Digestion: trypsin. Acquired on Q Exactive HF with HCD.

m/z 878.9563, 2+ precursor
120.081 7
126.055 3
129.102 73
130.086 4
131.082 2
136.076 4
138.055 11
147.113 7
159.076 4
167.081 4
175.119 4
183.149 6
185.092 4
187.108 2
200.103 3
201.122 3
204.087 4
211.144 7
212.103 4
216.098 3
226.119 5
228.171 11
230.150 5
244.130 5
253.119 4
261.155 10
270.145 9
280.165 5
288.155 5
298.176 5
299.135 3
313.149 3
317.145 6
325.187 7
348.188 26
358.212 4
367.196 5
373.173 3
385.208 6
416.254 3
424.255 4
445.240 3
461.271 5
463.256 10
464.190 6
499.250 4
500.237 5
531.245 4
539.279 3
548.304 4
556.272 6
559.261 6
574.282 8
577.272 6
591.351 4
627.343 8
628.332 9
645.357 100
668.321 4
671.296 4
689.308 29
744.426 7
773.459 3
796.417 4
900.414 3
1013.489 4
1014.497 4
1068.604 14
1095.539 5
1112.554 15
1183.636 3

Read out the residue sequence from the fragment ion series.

Charge 2+ and m/z 878.9563 put the neutral mass of the precursor at 1755.898 Da.

From the C-terminus, the y series, with water plus one proton (19.018) as its origin:
y1 147.113: +128.095 = K
y2 261.155: +114.042 = N
y3 348.188: +87.033 = S
y4 461.271: +113.083 = L/I
y5 548.304: +87.033 = S
y6 645.357: +97.053 = P
y7 744.426: +99.069 = V
y ion 1068.604: +324.178 = an unassigned stretch
y ion 1183.636: +115.032 = D
Spacing between the final y ion and MH+: 573.27 = an unassigned stretch

The b series is read from the N-terminus and starts from a proton (1.007):
b2 159.076: +158.069 = tentatively A + S, or G + T, order unknown
b3 216.098: +57.022 = G
b4 317.145: +101.047 = T
b5 445.240: +128.095 = K
b6 574.282: +129.042 = E
b7 689.308: +115.026 = D
b9 900.414: +211.106 = tentatively N + P, order unknown
b10 1013.489: +113.075 = L/I
b11 1112.554: +99.065 = V

What the steps support is <158.069>GTKED<211.106>LVPSLSNK; they leave the rest open. I and L are not distinguished.

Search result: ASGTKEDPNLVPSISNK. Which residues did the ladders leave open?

158.069: AS, 158.069 by calculation
211.106: PN, 211.096 by calculation
Peptide mass: 1755.900 Da (calculated).

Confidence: near certain, 99%
Interpreted peaks: y1-H2O at 129.102; y1-NH3 at 130.086; a2 at 131.082; y1 at 147.113; b2 at 159.076; PS-H2O internal at 167.081; PS internal at 185.092; SI internal at 201.122; PN internal at 212.103; b3 at 216.098; TK internal at 230.150; y2-NH3 at 244.130; y2 at 261.155; SIS-H2O internal at 270.145; PSI-H2O internal at 280.165; SIS internal at 288.155; PSI internal at 298.176; b4-H2O at 299.135; b4 at 317.145; PNL internal at 325.187; y3 at 348.188; KED internal at 373.173; PSIS internal at 385.208; PNLV internal at 424.255; b5 at 445.240; y4 at 461.271; PSISN internal at 499.250; y5 at 548.304; b6-H2O at 556.272; b6 at 574.282; y6-H2O at 627.343; y6-NH3 at 628.332; y6 at 645.357; b7-H2O at 671.296; b7 at 689.308; y7 at 744.426; b9 at 900.414; b10 at 1013.489; b10 isotope at 1014.497; y10 at 1068.604; b11-NH3 at 1095.539; b11 at 1112.554; y11 at 1183.636